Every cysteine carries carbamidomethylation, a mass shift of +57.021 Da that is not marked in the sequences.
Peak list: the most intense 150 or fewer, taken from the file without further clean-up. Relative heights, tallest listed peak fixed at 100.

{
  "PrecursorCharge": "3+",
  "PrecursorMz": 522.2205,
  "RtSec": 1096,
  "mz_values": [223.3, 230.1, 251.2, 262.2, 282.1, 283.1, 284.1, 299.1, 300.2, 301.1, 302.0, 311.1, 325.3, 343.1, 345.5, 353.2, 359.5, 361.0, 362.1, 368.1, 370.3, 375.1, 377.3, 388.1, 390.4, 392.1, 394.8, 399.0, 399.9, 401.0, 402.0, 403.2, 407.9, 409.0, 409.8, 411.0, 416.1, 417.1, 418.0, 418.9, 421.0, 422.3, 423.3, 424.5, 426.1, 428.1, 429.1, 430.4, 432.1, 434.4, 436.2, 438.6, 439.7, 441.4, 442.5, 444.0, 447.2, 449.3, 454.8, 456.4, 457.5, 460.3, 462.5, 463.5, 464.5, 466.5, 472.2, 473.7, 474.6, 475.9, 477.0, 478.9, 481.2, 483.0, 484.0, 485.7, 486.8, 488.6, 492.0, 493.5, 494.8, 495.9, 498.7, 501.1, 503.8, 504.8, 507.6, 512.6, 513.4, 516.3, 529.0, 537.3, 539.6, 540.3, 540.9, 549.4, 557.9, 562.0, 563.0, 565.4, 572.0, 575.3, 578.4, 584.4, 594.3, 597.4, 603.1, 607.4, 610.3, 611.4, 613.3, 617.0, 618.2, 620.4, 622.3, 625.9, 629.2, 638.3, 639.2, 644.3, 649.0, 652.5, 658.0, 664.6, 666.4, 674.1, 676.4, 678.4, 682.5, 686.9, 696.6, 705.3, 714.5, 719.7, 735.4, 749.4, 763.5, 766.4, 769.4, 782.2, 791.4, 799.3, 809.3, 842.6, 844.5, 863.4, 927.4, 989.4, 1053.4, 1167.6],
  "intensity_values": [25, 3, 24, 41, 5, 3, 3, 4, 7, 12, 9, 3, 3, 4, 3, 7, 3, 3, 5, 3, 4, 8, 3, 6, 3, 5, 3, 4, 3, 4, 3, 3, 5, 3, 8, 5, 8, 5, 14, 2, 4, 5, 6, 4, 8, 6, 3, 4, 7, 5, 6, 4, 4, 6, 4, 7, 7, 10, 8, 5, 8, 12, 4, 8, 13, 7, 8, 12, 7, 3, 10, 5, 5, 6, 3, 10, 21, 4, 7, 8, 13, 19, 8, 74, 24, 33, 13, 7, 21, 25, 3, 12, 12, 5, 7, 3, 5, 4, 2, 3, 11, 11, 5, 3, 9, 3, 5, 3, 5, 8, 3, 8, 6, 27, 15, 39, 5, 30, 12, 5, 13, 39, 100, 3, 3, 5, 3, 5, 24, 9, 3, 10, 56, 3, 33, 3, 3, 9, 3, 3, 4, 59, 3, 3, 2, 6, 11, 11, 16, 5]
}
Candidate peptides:
  HIGDNTKCDM(+15.99)DSR: 0.99
PTMs: oxidation on M10
Elemental formula: C59H97N21O25S2
Calculated mass: 1563.6406 Da
Precursor error: -0.6 ppm
Cleavages seen: 7 of 12
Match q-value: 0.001
Precursor neutral mass: 1563.640 Da
Peaks accounted for:
262.2,y2
799.3,y6
927.4,y7
572.0,y9++
658.0,y11++
714.5,y12++
251.2,b2
423.3,b4
537.3,b5
638.3,b6
766.4,b7
652.5,b11++
622.3,y5-NH3
454.8,b8-H2O++
686.9,b12-H2O++
223.3,a2
464.5,y7++ or b12+++
516.3,p-H2O+++

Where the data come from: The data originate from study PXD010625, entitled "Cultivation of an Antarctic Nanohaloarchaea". Enzyme used for proteolysis: trypsin. Tandem mass spectra were obtained on Orbitrap Fusion Lumos. MS2 resolution: low (0.5 m/z tolerance).